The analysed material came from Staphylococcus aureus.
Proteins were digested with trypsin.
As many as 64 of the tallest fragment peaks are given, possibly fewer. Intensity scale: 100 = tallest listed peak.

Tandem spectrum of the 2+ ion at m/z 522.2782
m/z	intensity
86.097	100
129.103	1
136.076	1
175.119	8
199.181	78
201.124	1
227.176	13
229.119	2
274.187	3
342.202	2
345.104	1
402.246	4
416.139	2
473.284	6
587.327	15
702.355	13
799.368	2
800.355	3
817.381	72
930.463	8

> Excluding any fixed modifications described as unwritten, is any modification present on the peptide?
Negative.

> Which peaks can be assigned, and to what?
175.119 is y1 | 274.187 is y2 | 402.246 is y3 | 473.284 is y4 | 587.327 is y5 | 702.355 is y6 | 817.381 is y7 | 930.463 is y8 | 227.176 is b2 | 342.202 is b3 | 799.368 is y7-18 | 800.355 is y7-17 | 199.181 is a2 | 201.124 is int. ID-28 | 229.119 is int. ID | 345.104 is int. DDN | 416.139 is int. DDNA | 86.097 is imm. L/I

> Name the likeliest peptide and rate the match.
LIDDNAQVR
Confidence: very strong, 99%
Runners-up: -

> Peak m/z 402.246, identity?
The peak at m/z 402.246 is assigned to y3, which represents the last 3 residues (QVR), charge 1+.

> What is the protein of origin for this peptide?
Dihydroorotase (pyrC, P65905), residues 109 to 117.

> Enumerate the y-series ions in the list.
y1, y2, y3, y4, y5, y6, y7 and y8.

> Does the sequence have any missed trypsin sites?
Zero.